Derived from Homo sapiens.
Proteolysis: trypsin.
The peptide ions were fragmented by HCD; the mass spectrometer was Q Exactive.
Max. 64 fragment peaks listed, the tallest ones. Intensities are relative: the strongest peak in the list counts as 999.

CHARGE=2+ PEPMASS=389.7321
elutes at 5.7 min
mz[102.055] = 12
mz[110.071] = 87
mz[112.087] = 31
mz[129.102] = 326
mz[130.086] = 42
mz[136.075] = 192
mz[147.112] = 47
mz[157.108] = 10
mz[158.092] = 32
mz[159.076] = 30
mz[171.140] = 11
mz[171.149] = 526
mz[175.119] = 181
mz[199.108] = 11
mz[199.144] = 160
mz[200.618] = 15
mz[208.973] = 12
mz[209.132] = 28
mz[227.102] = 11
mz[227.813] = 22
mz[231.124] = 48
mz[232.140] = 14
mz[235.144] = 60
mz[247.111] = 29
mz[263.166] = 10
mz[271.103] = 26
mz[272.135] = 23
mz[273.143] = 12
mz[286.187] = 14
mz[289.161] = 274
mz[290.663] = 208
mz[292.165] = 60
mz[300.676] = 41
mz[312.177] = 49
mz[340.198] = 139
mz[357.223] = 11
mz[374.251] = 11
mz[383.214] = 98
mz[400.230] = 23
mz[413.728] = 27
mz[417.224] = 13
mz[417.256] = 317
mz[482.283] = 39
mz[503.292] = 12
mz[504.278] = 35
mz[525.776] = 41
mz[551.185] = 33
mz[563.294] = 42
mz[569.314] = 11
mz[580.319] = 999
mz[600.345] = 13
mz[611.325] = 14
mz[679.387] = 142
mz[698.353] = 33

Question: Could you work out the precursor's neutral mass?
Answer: From (m/z − 1.00728) × 2 we get 777.450 Da.

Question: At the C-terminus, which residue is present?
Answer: Arginine, R.

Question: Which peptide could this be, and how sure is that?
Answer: VVYKGGR - 99%

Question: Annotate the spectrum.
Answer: 112.087: imm. R-NH3, 136.075: imm. Y, 157.108: y_1-H2O, 158.092: y_1-NH3, 171.149: a_2, 175.119: y_1, 199.144: b_2, 200.618: y_4-NH3^2, 209.132: y_4^2, 232.140: y_2, 272.135: y_3-NH3, 289.161: y_3, 290.663: y_5^2, 292.165: internal-YK, 340.198: y_6^2, 400.230: y_4-NH3, 417.256: y_4, 563.294: y_5-NH3, 580.319: y_5, 679.387: y_6